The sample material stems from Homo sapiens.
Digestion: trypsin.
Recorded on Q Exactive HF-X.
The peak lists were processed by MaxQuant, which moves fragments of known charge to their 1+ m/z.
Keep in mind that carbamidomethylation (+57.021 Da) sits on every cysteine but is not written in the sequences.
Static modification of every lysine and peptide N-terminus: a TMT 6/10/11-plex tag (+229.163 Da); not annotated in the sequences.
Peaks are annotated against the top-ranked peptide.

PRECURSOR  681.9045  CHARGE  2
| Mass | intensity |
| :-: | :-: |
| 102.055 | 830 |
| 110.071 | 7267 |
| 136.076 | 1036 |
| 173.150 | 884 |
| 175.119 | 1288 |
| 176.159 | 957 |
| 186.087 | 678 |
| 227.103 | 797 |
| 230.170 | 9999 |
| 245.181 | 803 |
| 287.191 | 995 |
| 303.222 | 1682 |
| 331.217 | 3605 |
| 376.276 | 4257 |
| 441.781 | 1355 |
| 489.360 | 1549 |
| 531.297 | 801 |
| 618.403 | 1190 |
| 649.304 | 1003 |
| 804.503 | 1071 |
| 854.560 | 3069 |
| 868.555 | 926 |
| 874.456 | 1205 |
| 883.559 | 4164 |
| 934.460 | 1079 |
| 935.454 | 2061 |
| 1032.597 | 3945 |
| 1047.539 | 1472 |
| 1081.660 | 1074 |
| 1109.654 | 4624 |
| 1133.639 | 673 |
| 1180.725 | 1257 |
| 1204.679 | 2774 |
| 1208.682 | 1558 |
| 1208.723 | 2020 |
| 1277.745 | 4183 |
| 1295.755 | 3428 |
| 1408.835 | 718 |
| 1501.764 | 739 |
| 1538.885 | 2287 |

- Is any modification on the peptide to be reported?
  Negative.

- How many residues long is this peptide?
  8 amino acid residues.

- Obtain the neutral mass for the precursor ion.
  First m/z − 1.00728, then × 2: 1361.794 Da.

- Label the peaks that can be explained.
  imm(E) = 102.055; whole tag = 230.170; a1 = 303.222; b1 = 331.217; y1 = 376.276; y2 = 489.360; y3 = 618.403; y5 = 804.503; b6 = 874.456; y7 = 1032.597

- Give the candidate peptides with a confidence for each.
  TPMSVEIK, 98%